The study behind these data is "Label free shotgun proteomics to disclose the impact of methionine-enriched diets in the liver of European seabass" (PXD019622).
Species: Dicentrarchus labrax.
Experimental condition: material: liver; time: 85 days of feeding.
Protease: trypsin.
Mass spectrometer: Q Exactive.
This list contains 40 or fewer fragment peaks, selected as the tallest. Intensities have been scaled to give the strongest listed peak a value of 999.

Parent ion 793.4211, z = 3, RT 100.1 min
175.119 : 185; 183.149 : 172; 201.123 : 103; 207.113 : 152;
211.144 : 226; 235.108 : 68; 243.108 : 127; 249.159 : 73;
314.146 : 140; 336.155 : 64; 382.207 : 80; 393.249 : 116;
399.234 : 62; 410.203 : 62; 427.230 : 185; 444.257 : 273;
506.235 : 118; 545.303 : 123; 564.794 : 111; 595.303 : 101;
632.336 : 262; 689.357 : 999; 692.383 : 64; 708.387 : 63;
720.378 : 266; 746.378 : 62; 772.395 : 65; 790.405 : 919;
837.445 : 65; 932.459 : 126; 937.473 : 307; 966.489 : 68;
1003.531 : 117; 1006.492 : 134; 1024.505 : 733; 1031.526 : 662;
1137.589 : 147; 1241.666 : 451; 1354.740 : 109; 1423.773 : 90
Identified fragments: 175.12 (y1), 183.15 (int. PL-28), 201.12 (int. IS), 207.11 (int. SF-28), 211.14 (int. PL), 235.11 (int. SF), 243.11 (b3), 314.15 (b4), 336.16 (int. SFT), 399.23 (a5), 410.20 (b5-17), 427.23 (b5), 444.26 (y4), 545.30 (y5), 564.79 (b12(2+)), 632.34 (y6), 689.36 (y7), 692.38 (a8), 720.38 (b8), 772.40 (y8-18), 790.41 (y8), 932.46 (b10), 937.47 (y9), 1003.53 (a11), 1006.49 (y10-18), 1024.51 (y10), 1031.53 (b11), 1137.59 (y11), 1241.67 (b13), 1354.74 (b14), 1423.77 (b15-18)
Proposed sequence: AGNALVGHPDVPLISFTGSTPTAR
Chance of being right: 0.99
Molecular formula: C105H168N30O33
Calculated mass: 2377.2390 Da
Bond coverage: 16 of 23
Observed mass: 2377.241 Da